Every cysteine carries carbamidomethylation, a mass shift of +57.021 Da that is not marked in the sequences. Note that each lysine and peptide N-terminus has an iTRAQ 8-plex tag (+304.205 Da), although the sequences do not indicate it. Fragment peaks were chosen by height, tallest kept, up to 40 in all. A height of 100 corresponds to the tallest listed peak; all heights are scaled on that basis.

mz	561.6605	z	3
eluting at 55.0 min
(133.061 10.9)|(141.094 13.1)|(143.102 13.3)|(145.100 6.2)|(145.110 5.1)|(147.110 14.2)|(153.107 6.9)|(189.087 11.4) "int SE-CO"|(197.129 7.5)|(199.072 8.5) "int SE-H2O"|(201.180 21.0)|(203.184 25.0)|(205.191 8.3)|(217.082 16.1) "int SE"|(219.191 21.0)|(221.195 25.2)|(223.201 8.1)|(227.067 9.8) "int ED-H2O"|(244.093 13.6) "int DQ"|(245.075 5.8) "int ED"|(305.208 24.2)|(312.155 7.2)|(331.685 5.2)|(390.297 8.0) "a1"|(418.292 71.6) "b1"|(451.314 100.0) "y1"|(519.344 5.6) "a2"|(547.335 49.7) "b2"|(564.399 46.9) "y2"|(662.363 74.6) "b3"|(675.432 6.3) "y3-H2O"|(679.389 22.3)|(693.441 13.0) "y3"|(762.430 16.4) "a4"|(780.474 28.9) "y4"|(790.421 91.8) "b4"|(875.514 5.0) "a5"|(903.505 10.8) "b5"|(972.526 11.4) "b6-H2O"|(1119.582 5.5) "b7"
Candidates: {"LEDQLSELK": "secure, 99%"}
Calculated mass: 1681.9712 Da
Error: -6.8 ppm
Matched intensity: 71%
Bonds covered: 8 of 8
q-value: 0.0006
Measured neutral mass: 1681.960 Da
Order taken from the database: none

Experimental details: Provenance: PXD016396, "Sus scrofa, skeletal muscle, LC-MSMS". The analysed material came from Sus scrofa domesticus. Sample conditions: run type: fraction series; strain: Duroc x Landrace x Large White crossbred; material: longissimus dorsi skeletal muscle; multiplexed diets: control (1.31% lysine), lysine deficiency (0.83% lysine), lysine rescue, pooled reference; fraction: 8. Protease: trypsin. Tandem mass spectra were obtained on Orbitrap Fusion by means of HCD fragmentation.